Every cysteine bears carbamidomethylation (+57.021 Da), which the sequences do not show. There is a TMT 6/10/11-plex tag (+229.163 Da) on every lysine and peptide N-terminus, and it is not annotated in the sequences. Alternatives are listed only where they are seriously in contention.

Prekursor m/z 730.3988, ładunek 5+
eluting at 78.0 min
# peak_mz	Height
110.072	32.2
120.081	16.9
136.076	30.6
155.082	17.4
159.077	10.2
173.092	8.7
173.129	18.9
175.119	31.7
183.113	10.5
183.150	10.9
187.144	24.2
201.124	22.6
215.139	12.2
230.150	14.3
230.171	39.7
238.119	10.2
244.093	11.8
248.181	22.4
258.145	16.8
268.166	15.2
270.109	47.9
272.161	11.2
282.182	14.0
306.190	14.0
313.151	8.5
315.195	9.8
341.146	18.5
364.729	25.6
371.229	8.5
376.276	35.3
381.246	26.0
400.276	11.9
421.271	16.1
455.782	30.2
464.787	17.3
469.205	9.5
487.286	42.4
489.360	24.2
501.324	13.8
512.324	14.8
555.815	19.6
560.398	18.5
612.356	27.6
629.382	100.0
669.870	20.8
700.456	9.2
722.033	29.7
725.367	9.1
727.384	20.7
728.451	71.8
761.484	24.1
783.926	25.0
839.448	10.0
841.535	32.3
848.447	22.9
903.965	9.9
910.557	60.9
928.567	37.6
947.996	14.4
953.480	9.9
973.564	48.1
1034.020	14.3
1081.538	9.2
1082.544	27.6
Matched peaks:
175.119,y1 +R
761.484,y4 +TQK
381.246,y4^2+
973.564,y6 +PD
487.286,y6^2+
555.815,y7^2+ +H
612.356,y8^2+ +L
669.870,y9^2+ +D
727.384,y10^2+ +D
783.926,y11^2+ +L
848.447,y12^2+ +E
947.996,y14^2+ +AQ
1034.020,y16^2+ +GD
1082.544,y17^2+ +P
722.033,y17^3+
400.276,b2 +GL
501.324,b3 +T
629.382,b4 +Q
728.451,b5 +V
841.535,b6 +L
928.567,b7 +S
839.448,y12-H2O^2+
903.965,y13-NH3^2+
910.557,b7-H2O
700.456,a5
155.082,int. PG
159.077,int. GT
173.092,int. AT
173.129,int. LS-CO
183.113,int. LS-H2O
187.144,int. LT-CO
201.124,int. LS
215.139,int. LT
244.093,int. GDA
270.109,int. PGD
272.161,int. SIA
313.151,int. GTPG
341.146,int. PGDA
469.205,int. PGDAQ
110.072,imm H
230.171,tag ion
Suggested sequence: GLTQVLSIATLGTPGDAQELDDLHPDTQKR
Match confidence: almost certain, 99%
Mods: only the fixed ones; Theoretical neutral mass: 3646.9572 Da; Intensity explained: 73%; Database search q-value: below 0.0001; Precursor neutral mass: 3646.958 Da; Order taken from the database: G1-L2, I8-T13, G15-D16, A17-Q18, P25-D26, T27-K29

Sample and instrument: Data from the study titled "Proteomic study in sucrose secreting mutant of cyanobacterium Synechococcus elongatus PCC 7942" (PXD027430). Sample: Synechococcus elongatus PCC 7942 = FACHB-805. Conditions of this sample: strain: PCC 7942. Digest: trypsin. For these measurements the instrument was Q Exactive HF.